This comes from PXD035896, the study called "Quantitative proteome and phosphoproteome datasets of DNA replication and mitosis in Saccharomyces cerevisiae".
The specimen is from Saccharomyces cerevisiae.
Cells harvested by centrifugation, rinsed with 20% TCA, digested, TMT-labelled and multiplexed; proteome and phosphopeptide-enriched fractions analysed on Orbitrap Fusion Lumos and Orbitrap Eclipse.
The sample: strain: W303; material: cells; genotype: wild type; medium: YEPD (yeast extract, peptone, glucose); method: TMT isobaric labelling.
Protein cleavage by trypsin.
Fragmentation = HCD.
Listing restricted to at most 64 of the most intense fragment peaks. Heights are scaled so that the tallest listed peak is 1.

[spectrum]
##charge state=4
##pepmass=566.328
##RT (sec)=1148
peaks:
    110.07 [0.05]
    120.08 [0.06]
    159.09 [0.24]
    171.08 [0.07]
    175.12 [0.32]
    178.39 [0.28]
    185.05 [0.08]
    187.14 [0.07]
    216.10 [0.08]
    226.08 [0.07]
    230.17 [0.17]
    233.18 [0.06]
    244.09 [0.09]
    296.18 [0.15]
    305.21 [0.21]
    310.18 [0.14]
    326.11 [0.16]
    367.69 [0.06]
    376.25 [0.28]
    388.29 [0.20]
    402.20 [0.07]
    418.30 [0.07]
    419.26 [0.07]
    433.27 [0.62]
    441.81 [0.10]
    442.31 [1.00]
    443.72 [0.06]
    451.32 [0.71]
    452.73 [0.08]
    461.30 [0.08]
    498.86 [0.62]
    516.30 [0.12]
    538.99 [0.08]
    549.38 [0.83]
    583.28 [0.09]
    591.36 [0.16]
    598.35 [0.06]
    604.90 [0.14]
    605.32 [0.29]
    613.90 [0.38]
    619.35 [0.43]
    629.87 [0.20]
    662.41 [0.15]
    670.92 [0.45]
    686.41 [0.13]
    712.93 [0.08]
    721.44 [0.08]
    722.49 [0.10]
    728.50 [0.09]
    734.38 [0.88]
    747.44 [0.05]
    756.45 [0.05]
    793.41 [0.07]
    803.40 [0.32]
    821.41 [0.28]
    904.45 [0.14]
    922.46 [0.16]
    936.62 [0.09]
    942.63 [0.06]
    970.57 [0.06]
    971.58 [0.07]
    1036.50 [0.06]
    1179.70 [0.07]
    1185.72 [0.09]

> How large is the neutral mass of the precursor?
Neutral mass: 2261.283 Da; formula: (m/z − 1.00728) × 4.

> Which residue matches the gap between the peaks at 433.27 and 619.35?
That is a gap of 186.08, so it matches tryptophan (W) (residue mass 186.08).

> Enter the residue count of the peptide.
Number of residues: 12.

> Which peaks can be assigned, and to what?
451.32 y1 | 442.31 y2++ | 498.86 y3++ | 549.38 y4++ | 613.90 y5++ | 670.92 y6++ | 721.44 y7++ | 376.25 b1 | 433.27 b2 | 619.35 b3 | 734.38 b4 | 821.41 b5 | 922.46 b6 | 1036.50 b7 | 604.90 y5-H2O++ | 662.41 y6-NH3++ | 712.93 y7-NH3++ | 756.45 y8-NH3++ | 803.40 b5-H2O | 904.45 b6-H2O | 591.36 a3 | 793.41 a5 | 216.10 int TN | 226.08 int NE-H2O | 244.09 int NE | 159.09 imm. W | 305.21 intact tag

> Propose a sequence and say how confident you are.
[TMTpro]-AGWDSTNETIK[TMTpro]K[TMTpro] (confidence 0.99)